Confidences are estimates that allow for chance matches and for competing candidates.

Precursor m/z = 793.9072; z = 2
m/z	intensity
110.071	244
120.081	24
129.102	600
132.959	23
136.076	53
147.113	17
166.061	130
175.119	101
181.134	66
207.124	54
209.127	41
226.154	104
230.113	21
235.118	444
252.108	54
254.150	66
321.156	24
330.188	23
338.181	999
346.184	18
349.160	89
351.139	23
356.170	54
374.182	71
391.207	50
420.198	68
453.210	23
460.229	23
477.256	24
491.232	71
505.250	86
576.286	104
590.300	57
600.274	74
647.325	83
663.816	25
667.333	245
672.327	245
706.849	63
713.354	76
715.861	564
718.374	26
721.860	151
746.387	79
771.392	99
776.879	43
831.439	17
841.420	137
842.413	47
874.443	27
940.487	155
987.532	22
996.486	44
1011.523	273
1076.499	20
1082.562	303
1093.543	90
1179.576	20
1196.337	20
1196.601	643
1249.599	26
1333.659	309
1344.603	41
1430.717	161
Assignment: (+57.02)-VPHNAAVQIFDYR (prob. 0.75)
Annotated peaks: {"175.119": "y1", "338.181": "y2", "453.210": "y3", "600.274": "y4", "713.354": "y5", "841.420": "y6", "940.487": "y7", "1011.523": "y8", "1082.562": "y9", "1196.601": "y10", "1333.659": "y11", "667.333": "y11(2+)", "1430.717": "y12", "715.861": "y12(2+)", "254.150": "b2", "391.207": "b3", "505.250": "b4", "576.286": "b5", "647.325": "b6", "746.387": "b7", "874.443": "b8", "987.532": "b9", "706.849": "b12(2+)", "321.156": "y2-NH3", "1179.576": "y10-NH3", "129.102": "a1", "226.154": "a2", "477.256": "a4", "207.124": "internal PH-CO", "235.118": "internal PH", "252.108": "internal HN", "349.160": "internal PHN", "420.198": "internal PHNA", "491.232": "internal PHNAA", "590.300": "internal PHNAAV", "110.071": "imm H", "120.081": "imm F", "136.076": "imm Y"}

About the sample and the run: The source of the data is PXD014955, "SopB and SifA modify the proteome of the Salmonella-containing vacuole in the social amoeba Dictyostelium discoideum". The study's record names Dictyostelium discoideum and Salmonella enterica subsp. enterica serovar Typhimurium str. 14028S. Experimental condition: fraction: gel slice 3. The proteins had been digested by trypsin. The instrument was Q Exactive, and the fragmentation method was HCD.